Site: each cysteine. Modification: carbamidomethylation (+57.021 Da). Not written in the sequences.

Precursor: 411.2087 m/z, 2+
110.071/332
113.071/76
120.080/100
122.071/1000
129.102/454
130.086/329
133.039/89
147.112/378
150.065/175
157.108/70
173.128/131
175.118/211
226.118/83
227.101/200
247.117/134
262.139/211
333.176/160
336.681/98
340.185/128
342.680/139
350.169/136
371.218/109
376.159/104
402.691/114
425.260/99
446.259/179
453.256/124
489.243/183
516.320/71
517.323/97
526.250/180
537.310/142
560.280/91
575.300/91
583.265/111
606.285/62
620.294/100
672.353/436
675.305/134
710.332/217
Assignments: 129.102 [y1-18], 147.112 [y1], 130.086 [y1-17], 262.139 [y2], 489.243 [b4], 333.176 [y3], 675.305 [b6], 402.691 [prec-17^2], 560.280 [b5]
Candidate peptides:
#1 TCKVADK [about even, 55%]
Observed mass: 820.403 Da

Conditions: The biological material was derived from Homo sapiens. Sample conditions: strain: A549; material: cell lysate immunoprecipitate; genotype: FGFR3 overexpression; extract: anti-FLAG immunoprecipitation. Enzyme: trypsin. How were the spectra acquired? On Orbitrap Exploris 480, using HCD.